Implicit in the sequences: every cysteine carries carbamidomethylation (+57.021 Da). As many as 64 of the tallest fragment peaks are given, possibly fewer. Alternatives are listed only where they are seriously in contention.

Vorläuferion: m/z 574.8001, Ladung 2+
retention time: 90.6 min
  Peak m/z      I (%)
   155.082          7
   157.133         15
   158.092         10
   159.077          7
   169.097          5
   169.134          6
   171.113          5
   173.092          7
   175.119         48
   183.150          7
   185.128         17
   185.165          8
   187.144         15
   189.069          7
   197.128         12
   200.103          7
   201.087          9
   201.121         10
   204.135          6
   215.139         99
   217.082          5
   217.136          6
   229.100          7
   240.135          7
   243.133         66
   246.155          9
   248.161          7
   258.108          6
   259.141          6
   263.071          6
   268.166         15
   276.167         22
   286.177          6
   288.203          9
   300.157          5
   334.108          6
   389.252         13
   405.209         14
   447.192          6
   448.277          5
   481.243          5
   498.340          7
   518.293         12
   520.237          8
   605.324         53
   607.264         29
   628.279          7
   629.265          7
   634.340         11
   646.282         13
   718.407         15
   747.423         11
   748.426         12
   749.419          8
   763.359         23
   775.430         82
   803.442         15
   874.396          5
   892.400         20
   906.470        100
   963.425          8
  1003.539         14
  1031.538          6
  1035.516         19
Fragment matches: 175.119: y1, 276.167: y2, 389.252: y3, 518.293: y4, 605.324: y5, 718.407: y6, 775.430: y7, 906.470: y8, 1035.516: y9, 243.133: b2, 158.092: y1-NH3, 259.141: y2-NH3, 215.139: a2, 171.113: int GL, 189.069: int MG, 201.121: int LS, 217.082: int SE
First choice: LEMGLSELTR (prob. 99%)
Mods: none
Elemental formula: C48H85N13O17S
Calculated mass: 1147.5907 Da
Share of listed intensity explained: 56%
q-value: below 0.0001
From protein: Transcriptional regulator, IclR family (SPO0768, Q5LVD4)
Residues: 19-28
Neutral mass: 1147.586 Da
Another precursor seems to contribute: LATLLADSLTK (2+), giving 185.128: b2, 248.161: y2, 286.177: b3, 448.277: y4, 634.340: y6, 747.423: y7

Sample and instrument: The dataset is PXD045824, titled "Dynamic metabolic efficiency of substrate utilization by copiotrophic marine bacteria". The study covers Alteromonas macleodii and Ruegeria pomeroyi DSS-3. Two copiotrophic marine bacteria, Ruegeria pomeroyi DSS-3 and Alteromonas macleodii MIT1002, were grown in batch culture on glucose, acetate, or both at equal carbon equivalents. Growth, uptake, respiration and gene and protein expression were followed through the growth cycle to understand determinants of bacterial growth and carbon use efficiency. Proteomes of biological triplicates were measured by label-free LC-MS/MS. Sample details: strain: DSS-3; material: cells; medium: acetate. The digesting enzyme was trypsin. Mass spectrometer used: Orbitrap Fusion.